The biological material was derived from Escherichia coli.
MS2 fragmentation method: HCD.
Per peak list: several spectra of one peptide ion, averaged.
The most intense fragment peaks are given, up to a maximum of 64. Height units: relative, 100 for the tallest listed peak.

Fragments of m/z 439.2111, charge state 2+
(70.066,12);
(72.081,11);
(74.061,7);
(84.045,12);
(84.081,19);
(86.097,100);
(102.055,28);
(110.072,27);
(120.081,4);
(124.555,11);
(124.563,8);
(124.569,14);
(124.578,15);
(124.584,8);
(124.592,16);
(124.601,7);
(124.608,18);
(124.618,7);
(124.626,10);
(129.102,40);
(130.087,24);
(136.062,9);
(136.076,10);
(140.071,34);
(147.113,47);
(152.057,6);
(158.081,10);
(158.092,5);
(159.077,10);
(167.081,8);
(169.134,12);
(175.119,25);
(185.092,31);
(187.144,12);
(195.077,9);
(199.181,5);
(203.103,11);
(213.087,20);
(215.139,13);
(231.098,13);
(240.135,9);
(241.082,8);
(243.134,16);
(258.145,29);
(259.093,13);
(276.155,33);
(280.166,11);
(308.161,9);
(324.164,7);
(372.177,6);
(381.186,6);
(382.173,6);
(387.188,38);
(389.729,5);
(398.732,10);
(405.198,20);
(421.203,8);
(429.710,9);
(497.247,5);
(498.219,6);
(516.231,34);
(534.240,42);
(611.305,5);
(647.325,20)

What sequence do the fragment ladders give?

The 2+ precursor ion, m/z 439.2111, has neutral mass 876.408 Da.

y ions: C-terminus first, starting mass water plus a proton (19.018):
y1 147.113: +128.095 = K
y2 276.155: +129.042 = E
y3 405.198: +129.043 = E
y4 534.240: +129.042 = E
y5 647.325: +113.085 = L/I
Last y ion to MH+: 230.09 = possibly E + T, or M + V (order not shown)

Result: (230.09 Da)LEEEK, incomplete where a mass is shown. Mass does not tell L from I, so L stands for either.

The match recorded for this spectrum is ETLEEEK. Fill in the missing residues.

230.09: ET, 230.090 by calculation
The whole peptide comes to 876.408 Da, against 876.408 measured.

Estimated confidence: 99%
Matched peaks: 147.113 y1+ | 276.155 y2+ | 405.198 y3+ | 534.240 y4+ | 647.325 y5+ | 324.164 y5++ | 231.098 b2+ | 129.102 y1-H2O+ | 130.087 y1-NH3+ | 258.145 y2-H2O+ | 387.188 y3-H2O+ | 516.231 y4-H2O+ | 213.087 b2-H2O+ | 102.055 a1+ | 203.103 a2+ | 187.144 int(TL-CO) | 215.139 int(TL) | 241.082 int(EE-H2O) | 243.134 int(LE) | 259.093 int(EE) | 372.177 int(LEE) | 74.061 immonium T | 84.045 immonium E-H2O | 84.081 immonium K-NH3 | 86.097 immonium L/I